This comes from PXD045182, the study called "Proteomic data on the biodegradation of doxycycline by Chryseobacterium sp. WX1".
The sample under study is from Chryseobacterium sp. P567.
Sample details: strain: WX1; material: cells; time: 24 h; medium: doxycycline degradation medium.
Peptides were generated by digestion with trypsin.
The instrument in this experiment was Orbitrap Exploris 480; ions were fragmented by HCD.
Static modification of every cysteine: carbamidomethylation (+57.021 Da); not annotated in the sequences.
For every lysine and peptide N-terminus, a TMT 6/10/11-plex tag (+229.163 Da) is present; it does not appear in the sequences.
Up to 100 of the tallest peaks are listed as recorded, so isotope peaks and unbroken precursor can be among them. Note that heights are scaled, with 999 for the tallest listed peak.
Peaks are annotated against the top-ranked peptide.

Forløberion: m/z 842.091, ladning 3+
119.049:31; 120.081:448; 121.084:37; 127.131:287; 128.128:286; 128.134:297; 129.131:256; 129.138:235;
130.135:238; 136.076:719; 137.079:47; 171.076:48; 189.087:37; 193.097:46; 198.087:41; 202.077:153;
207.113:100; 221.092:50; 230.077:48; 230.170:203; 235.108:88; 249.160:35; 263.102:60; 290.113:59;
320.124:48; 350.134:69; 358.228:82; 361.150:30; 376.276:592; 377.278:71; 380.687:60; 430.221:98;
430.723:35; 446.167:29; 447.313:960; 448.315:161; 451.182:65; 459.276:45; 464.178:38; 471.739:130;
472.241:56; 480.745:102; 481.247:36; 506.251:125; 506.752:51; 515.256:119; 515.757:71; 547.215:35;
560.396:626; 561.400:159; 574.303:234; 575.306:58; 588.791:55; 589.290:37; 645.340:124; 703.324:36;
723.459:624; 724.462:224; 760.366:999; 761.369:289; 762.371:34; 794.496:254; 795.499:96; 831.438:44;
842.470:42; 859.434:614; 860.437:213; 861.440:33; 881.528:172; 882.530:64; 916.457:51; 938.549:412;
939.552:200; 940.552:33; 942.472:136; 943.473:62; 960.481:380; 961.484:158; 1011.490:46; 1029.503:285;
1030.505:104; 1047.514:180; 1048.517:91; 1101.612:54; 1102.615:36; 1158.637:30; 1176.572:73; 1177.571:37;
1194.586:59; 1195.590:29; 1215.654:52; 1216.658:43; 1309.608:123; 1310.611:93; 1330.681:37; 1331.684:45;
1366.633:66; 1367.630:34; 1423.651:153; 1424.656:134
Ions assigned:
- 376.276: y1
- 447.313: y2
- 560.396: y3
- 723.459: y4
- 794.496: y5
- 881.528: y6
- 938.549: y7
- 1101.612: y8
- 1158.637: y9
- 1215.654: y10
- 1330.681: y11
- 358.228: b1
- 459.276: b2
- 574.303: b3
- 645.340: b4
- 760.366: b5
- 859.434: b6
- 960.481: b7
- 1047.514: b8
- 1194.586: b9
- 1309.608: b10
- 1366.633: b11
- 1423.651: b12
- 942.472: b7-H2O
- 1029.503: b8-H2O
- 1176.572: b9-H2O
- 831.438: a6
- 171.076: int TS-H2O
- 189.087: int TS
- 193.097: int GY-CO
- 207.113: int SF-CO
- 221.092: int GY
- 230.077: int DGG
- 235.108: int SF
- 263.102: int FD
- 320.124: int FDG
- 350.134: int SFD
- 451.182: int TSFD
- 120.081: imm. F
- 136.076: imm. Y
- 230.170: cleaved tag
- 127.131: reporter
- 128.128: reporter
- 128.134: reporter
- 129.131: reporter
- 129.138: reporter
- 130.135: reporter
- 121.084: imm. F isotope
- 137.079: imm. Y isotope
- 377.278: y1 isotope
- 448.315: y2 isotope
- 561.400: y3 isotope
- 575.306: b3 isotope
- 724.462: y4 isotope
- 761.369: b5 isotope
- 762.371: b5 2nd isotope
- 795.499: y5 isotope
- 860.437: b6 isotope
- 861.440: b6 2nd isotope
- 882.530: y6 isotope
- 939.552: y7 isotope
- 940.552: y7 2nd isotope
- 943.473: b7-H2O isotope
- 961.484: b7 isotope
- 1030.505: b8-H2O isotope
- 1048.517: b8 isotope
- 1102.615: y8 isotope
- 1177.571: b9-H2O isotope
- 1195.590: b9 isotope
- 1216.658: y10 isotope
- 1310.611: b10 isotope
- 1331.684: y11 isotope
- 1367.630: b11 isotope
- 1424.656: b12 isotope
Candidates:
1) QTDADVTSFDGGYGSAYLAK - confident
Mods: only the fixed ones | Elemental formula: C106[13C]8H172N24[15N]2O38 | Calculated mass: 2523.2535 Da | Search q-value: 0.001 | Observed mass: 2523.251 Da | Order not fixed by the main ion series: none